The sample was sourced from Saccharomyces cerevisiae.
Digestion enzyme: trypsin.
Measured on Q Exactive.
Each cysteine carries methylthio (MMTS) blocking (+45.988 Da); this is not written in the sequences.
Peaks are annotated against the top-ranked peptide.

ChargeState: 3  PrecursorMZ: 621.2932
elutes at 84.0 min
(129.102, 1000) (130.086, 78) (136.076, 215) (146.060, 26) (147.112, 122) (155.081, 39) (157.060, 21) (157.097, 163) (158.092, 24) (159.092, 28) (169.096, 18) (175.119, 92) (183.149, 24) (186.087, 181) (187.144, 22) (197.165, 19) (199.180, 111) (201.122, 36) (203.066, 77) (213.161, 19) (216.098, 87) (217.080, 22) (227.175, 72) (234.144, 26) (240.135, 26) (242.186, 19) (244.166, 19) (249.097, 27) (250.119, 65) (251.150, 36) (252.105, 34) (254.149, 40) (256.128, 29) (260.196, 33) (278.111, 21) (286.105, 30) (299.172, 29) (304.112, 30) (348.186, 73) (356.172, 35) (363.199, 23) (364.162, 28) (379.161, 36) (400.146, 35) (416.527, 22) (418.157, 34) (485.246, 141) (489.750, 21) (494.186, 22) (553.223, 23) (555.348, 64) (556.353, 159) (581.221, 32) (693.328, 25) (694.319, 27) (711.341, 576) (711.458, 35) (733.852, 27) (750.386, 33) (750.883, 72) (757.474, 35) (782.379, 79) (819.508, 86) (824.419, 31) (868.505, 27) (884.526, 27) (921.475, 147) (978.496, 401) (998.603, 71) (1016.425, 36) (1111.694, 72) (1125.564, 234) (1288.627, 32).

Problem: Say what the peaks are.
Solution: y1 = 147.112, y2 = 234.144, y3 = 348.186, y4 = 485.246, y6 = 711.341, y6++ = 356.172, y7 = 824.419, y8 = 921.475, y9 = 978.496, y9++ = 489.750, y10 = 1125.564, y11 = 1288.627, b2 = 157.097, y1-NH3 = 130.086, y6-H2O = 693.328, y6-NH3 = 694.319, a2 = 129.102, int. GP = 155.081, int. SD = 203.066, int. TN = 216.098, int. DT = 217.080, int. NY-CO = 250.119, int. NY = 278.111, int. SDT-H2O = 286.105, int. SDT = 304.112, int. PEH = 364.162, int. TNY = 379.161, int. SDTN = 418.157, int. DTNY = 494.186, imm(Y) = 136.076

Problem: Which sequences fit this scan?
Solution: GVSDTNYFGPLPEHNSK
Probability: 99%

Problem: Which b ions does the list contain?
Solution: b2.

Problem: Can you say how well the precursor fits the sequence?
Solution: The calculated value is m/z 621.2954, and the resulting error is -3.5 ppm.